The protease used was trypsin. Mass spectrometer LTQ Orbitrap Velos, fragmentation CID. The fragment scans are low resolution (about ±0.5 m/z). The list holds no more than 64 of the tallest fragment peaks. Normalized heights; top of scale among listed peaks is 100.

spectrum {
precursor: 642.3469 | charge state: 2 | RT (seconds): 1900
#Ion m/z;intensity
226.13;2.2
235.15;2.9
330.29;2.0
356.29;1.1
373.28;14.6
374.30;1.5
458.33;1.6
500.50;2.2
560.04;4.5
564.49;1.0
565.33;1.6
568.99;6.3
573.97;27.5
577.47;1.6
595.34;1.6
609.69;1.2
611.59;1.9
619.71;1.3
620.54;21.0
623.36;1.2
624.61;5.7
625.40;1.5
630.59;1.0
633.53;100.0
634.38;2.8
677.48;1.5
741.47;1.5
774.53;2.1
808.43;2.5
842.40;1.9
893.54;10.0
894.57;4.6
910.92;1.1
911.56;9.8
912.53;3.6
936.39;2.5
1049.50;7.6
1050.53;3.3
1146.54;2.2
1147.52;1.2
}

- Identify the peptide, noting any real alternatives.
  1. HPIKHQGLPQE	0.99

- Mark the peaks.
  633.53 (parent-H2O²⁺), 573.97 (y10²⁺), 373.28 (y3), 893.54 (b8-H2O), 911.56 (b8), 1049.50 (y9), 568.99 (b10²⁺), 912.53 (b8 isotope), 1050.53 (y9 isotope), 235.15 (b2), 808.43 (y7), 936.39 (y8), 1146.54 (y10), 330.29 (b3-H2O), 374.30 (y3 isotope), 741.47 (b6), 1147.52 (y10 isotope)

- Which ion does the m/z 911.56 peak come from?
  That's b8 at m/z 911.56, in other words the first 8 residues (HPIKHQGL), charge 1+.

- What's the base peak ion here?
  m/z 633.53 is parent-H2O²⁺: the whole peptide after loss of water.